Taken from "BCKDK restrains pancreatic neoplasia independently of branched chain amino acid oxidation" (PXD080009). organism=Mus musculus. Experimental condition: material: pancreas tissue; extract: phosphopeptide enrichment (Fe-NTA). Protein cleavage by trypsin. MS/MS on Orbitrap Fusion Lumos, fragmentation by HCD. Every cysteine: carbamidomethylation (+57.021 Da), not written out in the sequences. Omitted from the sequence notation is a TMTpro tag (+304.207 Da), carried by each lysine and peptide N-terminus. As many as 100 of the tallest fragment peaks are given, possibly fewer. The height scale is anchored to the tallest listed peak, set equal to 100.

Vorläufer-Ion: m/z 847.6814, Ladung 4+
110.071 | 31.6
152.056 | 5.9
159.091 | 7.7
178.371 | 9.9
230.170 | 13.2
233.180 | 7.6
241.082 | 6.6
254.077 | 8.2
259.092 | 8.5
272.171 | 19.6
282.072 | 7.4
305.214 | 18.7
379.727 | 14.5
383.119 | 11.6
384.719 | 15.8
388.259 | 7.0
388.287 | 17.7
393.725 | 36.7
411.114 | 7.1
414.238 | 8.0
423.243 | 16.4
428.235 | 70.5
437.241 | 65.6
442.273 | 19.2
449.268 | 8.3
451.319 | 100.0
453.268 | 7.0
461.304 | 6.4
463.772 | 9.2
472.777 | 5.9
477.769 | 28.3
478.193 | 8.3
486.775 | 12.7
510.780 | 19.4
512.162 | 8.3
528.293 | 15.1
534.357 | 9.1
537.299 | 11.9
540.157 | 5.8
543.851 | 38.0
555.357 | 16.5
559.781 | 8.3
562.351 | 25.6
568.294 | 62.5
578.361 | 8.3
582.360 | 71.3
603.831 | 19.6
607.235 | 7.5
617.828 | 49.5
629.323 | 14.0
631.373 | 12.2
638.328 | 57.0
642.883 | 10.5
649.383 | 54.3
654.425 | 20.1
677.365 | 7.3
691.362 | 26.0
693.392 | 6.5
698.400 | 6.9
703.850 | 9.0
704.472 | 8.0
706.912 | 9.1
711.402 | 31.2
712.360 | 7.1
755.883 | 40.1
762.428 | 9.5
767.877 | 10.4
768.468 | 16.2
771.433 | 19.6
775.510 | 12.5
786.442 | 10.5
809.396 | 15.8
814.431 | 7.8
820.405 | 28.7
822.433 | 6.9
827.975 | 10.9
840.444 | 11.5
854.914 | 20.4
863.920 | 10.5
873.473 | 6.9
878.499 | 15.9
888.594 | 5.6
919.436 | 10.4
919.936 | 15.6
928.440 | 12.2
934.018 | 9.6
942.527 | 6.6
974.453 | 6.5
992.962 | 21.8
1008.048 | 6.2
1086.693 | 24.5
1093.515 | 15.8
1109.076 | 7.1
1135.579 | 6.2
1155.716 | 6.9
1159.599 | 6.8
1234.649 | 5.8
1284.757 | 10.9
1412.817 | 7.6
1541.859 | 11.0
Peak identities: y2 +PR (272.17), y3 +K (704.47), y4 +A (775.51), y4^2+ (388.26), y5 +L (888.59), y7 +PT (1086.69), y7^2+ (543.85), b2 +SG (449.27), b3 +I (562.35), b4 +S (649.38), b5 +H (786.44), b5^2+ (393.73), b6 +S (873.47), b6^2+ (437.24), b7^2+ +V (486.78), b8^2+ +T (537.30), b10^2+ +SD (638.33), b11^2+ +M (703.85), b12^2+ +Q (767.88), y8-H3PO4 (1155.72), y8-H3PO4^2+ (578.36), y9-H3PO4 (1284.76), y9-H3PO4^2+ (642.88), y10-H3PO4 (1412.82), y10-H3PO4^2+ (706.91), y11-H3PO4 (1541.86), y11-H3PO4^2+ (771.43), y12-H3PO4^2+ (827.98), y13-H3PO4^2+ (878.50), y14-H3PO4^2+ (942.53), y15-H3PO4^2+ (1008.05), y17-H3PO4^2+ (1109.08), y18-H3PO4^2+ (1159.60), b4-H2O (631.37), b5-H2O^2+ (384.72), b6-H2O^2+ (428.24), b7-H2O^2+ (477.77), b8-H2O^2+ (528.29), b10-H2O^2+ (629.32), b13-H2O^2+ (809.40), a3 (534.36), immonium H (110.07), tag ion (305.21)
Likeliest peptide: SGISHSVTSDMQTIEQES[Phospho]PTLAKPR
Posterior probability: 0.99
Mods: phosphorylation on S18; Formula: C128[13C]14H238N35[15N]4O51PS; Species: Mus musculus; Neutral mass: 3386.696 Da; Residues whose order the peaks leave open: S1-G2, S9-D10, T13-S18, P19-T20, P24-R25